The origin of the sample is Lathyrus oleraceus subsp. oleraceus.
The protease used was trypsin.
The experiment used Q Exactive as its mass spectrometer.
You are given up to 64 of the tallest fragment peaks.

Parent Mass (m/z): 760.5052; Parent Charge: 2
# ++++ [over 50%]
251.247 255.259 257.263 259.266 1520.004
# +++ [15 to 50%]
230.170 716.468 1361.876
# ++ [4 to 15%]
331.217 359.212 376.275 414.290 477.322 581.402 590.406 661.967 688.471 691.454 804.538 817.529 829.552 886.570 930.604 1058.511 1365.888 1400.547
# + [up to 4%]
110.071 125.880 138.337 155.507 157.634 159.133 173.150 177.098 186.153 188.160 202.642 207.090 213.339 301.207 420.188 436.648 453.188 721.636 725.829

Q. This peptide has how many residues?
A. Its length is 7 residues.

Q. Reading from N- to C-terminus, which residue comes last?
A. Lysine, K.

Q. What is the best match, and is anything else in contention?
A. [TMT6plex]-EK[TMT6plex]LTLTK[TMT6plex]
Confidence: 0.99

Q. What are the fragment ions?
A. precursor (1520.004), cleaved tag (230.170), b2 (716.468), y1 (376.275), b4 (930.604), b3 (829.552), b1 (359.212), y4 (691.454), y5 (804.538), a2 (688.471), a1 (331.217), y2 (477.322), y3 (590.406), y6++ (581.402)

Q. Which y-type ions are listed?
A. y1, y2, y3, y4, y5 and y6.